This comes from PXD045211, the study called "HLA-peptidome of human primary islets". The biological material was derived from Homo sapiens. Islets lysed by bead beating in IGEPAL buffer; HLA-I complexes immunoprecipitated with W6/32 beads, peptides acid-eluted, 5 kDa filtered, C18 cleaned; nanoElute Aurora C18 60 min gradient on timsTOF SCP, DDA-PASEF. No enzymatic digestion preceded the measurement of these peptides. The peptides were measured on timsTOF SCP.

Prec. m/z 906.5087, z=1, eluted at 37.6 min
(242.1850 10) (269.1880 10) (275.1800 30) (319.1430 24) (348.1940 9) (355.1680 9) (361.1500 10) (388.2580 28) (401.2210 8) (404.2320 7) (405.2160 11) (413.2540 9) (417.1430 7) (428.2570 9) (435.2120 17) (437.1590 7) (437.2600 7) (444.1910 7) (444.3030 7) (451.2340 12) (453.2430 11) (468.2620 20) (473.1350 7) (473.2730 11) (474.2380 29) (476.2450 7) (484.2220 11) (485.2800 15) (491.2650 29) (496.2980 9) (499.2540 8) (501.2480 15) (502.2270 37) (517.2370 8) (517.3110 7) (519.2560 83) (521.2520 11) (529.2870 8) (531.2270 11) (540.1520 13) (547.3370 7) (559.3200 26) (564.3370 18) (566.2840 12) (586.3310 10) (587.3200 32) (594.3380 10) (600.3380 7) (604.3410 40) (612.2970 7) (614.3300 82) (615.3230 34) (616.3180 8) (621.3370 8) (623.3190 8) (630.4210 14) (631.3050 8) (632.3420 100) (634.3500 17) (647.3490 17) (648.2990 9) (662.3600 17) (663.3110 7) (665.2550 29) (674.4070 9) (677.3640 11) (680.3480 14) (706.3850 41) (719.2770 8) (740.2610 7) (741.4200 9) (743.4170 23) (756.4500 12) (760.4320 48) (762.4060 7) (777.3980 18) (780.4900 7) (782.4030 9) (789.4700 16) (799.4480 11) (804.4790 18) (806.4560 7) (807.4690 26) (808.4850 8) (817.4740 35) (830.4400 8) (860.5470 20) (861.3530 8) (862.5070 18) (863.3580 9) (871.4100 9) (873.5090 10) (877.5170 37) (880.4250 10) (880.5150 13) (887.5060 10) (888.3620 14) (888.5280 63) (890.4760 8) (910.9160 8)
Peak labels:
* 275.1800 = y3
* 388.2580 = y4
* 559.3200 = y6
* 706.3850 = y7
* 348.1940 = b3
* 405.2160 = b4
* 519.2560 = b5
* 632.3420 = b6
* 760.4320 = b7
* 817.4740 = b8
* 485.2800 = y5-NH3
* 501.2480 = b5-H2O
* 502.2270 = b5-NH3
* 614.3300 = b6-H2O
* 615.3230 = b6-NH3
* 743.4170 = b7-NH3
* 799.4480 = b8-H2O
* 491.2650 = a5
* 604.3410 = a6
* 789.4700 = a8
* 242.1850 = int IK
* 319.1430 = int FGN
* 413.2540 = int GNIK
* 616.3180 = b6-NH3 isotope
Proposed peptides:
1. SLFGNIKGA 99%
Chemical formula: C41H67N11O12 | Error: +4.8 ppm | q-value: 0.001 | Protein's organism: Homo sapiens | Residues whose order the peaks leave open: S1-L2